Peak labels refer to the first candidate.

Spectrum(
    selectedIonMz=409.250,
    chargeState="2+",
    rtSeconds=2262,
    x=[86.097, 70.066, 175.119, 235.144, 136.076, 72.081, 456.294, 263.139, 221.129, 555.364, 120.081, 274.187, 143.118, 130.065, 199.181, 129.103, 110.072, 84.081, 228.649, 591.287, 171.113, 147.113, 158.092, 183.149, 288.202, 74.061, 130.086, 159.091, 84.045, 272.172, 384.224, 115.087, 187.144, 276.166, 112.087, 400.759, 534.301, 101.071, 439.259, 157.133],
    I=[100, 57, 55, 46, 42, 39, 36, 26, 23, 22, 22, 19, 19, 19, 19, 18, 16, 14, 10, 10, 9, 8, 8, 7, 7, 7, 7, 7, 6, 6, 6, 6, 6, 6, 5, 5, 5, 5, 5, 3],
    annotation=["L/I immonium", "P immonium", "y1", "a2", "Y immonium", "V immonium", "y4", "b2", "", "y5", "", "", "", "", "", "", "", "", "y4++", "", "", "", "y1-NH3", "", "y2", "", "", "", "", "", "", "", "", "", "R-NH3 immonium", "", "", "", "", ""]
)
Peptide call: YVVPALR, 95%
Modifications: none; Molecular formula: C39H64N10O9; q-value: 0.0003; Protein match: Glycosyl transferase (FRAAL0509, Q0RTB7); Observed mass: 816.485 Da; Residues whose order the peaks leave open: Y1-V2, P4-A5

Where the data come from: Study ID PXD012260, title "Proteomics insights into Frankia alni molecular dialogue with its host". This one is from Frankia alni ACN14a. Sample conditions: strain: ACN14a. The digestion used trypsin. Data acquired on Q Exactive.